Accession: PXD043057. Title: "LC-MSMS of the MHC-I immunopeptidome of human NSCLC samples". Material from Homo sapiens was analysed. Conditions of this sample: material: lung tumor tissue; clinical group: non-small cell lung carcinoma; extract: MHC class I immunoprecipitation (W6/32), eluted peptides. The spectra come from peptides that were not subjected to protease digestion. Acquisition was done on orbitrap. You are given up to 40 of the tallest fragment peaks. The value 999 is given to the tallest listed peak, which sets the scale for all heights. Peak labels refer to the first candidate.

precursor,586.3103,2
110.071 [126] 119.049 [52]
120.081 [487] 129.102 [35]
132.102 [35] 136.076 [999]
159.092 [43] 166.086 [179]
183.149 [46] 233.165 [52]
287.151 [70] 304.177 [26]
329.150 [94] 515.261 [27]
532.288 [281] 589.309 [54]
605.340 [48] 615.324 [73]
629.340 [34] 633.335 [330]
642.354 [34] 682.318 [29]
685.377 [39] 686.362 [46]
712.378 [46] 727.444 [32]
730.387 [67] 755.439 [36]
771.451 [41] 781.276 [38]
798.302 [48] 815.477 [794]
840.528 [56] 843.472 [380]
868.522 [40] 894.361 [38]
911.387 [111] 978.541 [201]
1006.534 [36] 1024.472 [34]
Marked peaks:
- 166.086: y1 +F
- 329.150: y2 +Y
- 304.177: b2 +FR
- 532.288: b4 +LD
- 633.335: b5 +T
- 730.387: b6 +P
- 843.472: b7 +L
- 1006.534: b8 +Y
- 287.151: b2-NH3
- 515.261: b4-NH3
- 615.324: b5-H2O
- 712.378: b6-H2O
- 605.340: a5
- 815.477: a7
- 978.541: a8
- 120.081: imm(F)
- 136.076: imm(Y)
Putative IDs:
  FRLDTPLYF 0.99
Modifications: none; Precursor error: -1.1 ppm; Intensity explained: 79%; Cleavages seen: 6 of 8; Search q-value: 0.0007; Neutral mass: 1170.606 Da; Residues the ladder does not order: F1-R2, L3-D4